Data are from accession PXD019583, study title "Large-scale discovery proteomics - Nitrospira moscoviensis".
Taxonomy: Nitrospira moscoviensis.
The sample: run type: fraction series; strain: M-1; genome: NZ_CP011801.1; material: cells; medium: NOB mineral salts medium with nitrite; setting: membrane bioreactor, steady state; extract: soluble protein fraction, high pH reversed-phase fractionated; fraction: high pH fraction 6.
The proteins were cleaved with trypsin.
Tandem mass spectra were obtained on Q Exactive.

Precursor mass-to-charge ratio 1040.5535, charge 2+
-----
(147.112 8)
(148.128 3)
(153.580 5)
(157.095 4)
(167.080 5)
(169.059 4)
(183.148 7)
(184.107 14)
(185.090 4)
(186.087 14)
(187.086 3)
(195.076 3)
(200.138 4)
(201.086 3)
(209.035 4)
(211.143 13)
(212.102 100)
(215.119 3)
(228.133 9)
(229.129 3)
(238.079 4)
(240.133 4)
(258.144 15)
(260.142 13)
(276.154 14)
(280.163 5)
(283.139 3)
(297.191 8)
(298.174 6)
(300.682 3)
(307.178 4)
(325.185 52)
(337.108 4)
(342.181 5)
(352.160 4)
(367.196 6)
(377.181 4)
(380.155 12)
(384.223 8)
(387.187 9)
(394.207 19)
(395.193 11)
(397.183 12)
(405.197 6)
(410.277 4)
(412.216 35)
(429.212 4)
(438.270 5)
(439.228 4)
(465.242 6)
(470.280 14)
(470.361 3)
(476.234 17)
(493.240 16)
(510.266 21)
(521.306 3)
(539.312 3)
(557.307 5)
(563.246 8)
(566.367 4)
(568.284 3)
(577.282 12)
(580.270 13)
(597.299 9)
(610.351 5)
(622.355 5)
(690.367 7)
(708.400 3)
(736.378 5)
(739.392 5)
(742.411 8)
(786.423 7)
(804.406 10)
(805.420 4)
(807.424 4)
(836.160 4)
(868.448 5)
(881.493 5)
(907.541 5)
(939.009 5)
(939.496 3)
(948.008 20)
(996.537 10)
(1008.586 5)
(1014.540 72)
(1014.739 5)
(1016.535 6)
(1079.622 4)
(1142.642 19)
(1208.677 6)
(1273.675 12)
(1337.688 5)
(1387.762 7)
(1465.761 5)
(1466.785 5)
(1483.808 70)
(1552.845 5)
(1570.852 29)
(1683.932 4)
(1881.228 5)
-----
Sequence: ANPNLSPLMKPLNLTAEEK, confident
Mods: none
Molecular formula: C91H154N24O29S
Matched intensity: 77%
Bonds covered: 15 of 18
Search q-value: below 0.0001
Fragment matches: [(147.112, "y1"), (157.095, "int SP-CO"), (167.080, "int SP-H2O"), (169.059, "b2-NH3"), (183.148, "int PL-CO"), (184.107, "int NP-CO"), (185.090, "int SP"), (186.087, "b2"), (200.138, "int NL-CO"), (201.086, "int AE"), (211.143, "int PL"), (212.102, "int NP"), (228.133, "int NL"), (258.144, "y2-H2O"), (260.142, "int MK"), (276.154, "y2"), (280.163, "int LSP-H2O"), (283.139, "b3"), (298.174, "int LSP"), (325.185, "int PNL"), (342.181, "int PLM"), (380.155, "b4-NH3"), (387.187, "y3-H2O"), (397.183, "b4"), (405.197, "y3"), (412.216, "int PNLS"), (429.212, "int SPLM"), (438.270, "int PLNL"), (439.228, "int NPNL"), (470.280, "int PLMK"), (476.234, "y4"), (493.240, "b5-NH3"), (510.266, "b5"), (577.282, "y5"), (580.270, "b6-NH3"), (597.299, "b6"), (610.351, "int PLNLTA"), (622.355, "int PNLSPL"), (690.367, "y6"), (742.411, "y13 2+"), (804.406, "y7"), (807.424, "b8"), (939.009, "y17-H2O 2+"), (939.496, "y17-NH3 2+"), (948.008, "y17 2+"), (996.537, "y9-H2O"), (1014.540, "y9"), (1142.642, "y10"), (1273.675, "y11"), (1466.785, "y13-NH3"), (1483.808, "y13"), (1552.845, "y14-H2O"), (1570.852, "y14"), (1683.932, "y15")]